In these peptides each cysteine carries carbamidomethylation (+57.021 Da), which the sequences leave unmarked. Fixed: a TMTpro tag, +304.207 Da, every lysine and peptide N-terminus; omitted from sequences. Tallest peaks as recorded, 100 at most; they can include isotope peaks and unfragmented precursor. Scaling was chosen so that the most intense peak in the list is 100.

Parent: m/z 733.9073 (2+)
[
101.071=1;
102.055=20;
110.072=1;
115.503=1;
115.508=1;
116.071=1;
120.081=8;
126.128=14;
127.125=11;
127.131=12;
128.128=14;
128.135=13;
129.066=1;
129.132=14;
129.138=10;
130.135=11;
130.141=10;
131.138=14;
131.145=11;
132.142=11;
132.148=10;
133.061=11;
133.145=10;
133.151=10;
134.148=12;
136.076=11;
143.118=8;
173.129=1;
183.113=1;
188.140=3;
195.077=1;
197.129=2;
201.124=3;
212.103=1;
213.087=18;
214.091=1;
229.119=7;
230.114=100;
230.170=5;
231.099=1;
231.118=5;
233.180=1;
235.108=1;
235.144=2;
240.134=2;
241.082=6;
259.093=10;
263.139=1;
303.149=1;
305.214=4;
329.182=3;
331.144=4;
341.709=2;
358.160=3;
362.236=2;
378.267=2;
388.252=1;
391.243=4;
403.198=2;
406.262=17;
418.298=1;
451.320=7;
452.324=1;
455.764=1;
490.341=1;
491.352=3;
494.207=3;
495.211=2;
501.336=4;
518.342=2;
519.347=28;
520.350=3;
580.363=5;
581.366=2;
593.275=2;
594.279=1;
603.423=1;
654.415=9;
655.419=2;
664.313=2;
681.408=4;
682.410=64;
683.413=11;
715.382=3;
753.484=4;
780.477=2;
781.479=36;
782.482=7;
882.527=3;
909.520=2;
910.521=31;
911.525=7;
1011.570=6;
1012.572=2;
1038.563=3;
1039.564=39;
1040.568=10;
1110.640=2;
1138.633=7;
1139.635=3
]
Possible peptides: {"TLYVEEVVPN": "near certain, 99%"}
Modified residues: only the fixed ones; Molecular formula: C61[13C]7H108N12[15N]2O21; Monoisotopic mass: 1465.7989 Da; Precursor error: +0.8 ppm; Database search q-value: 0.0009; Taxon: Homo sapiens; Observed mass: 1465.800 Da; Peptide ends: one end was not made by the enzyme
Ion assignments:
102.055: immonium E
126.128: tag reporter
127.125: tag reporter
127.131: tag reporter
128.128: tag reporter
128.135: tag reporter
129.132: tag reporter
129.138: tag reporter
130.135: tag reporter
130.141: tag reporter
131.138: tag reporter
131.145: tag reporter
132.142: tag reporter
132.148: tag reporter
133.145: tag reporter
133.151: tag reporter
134.148: tag reporter
136.076: immonium Y
197.129: int VP
201.124: int VE-28
212.103: y2-18
213.087: y2-17
214.091: y2-17 iso1
229.119: int VE
230.114: y2
231.099: int EE-28
231.118: y2 iso1
235.144: int YV-28
241.082: int EE-18
259.093: int EE
263.139: int YV
305.214: cleaved tag
329.182: y3
358.160: int VEE
378.267: a1
406.262: b1
491.352: a2
501.336: b2-18
519.347: b2
520.350: b2 iso1
654.415: a3
655.419: a3 iso1
682.410: b3
683.413: b3 iso1
753.484: a4
781.479: b4
782.482: b4 iso1
882.527: a5
910.521: b5
911.525: b5 iso1
1011.570: a6
1012.572: a6 iso1
1039.564: b6
1040.568: b6 iso1
1110.640: a7
1138.633: b7
1139.635: b7 iso1

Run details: The sample was obtained from Homo sapiens. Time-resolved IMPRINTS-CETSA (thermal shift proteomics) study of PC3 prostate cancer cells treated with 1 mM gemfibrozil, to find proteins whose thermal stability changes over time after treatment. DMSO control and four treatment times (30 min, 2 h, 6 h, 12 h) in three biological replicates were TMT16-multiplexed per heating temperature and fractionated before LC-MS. PC3 cells treated with gemfibrozil or DMSO, heat-challenged at several temperatures, soluble proteins digested, TMT16 labelled and pooled per temperature, fractionated offline, analysed on a Q Exactive. Sample details: strain: PC3; fraction: 5. Enzyme used for proteolysis: trypsin. Setup: Q Exactive, HCD.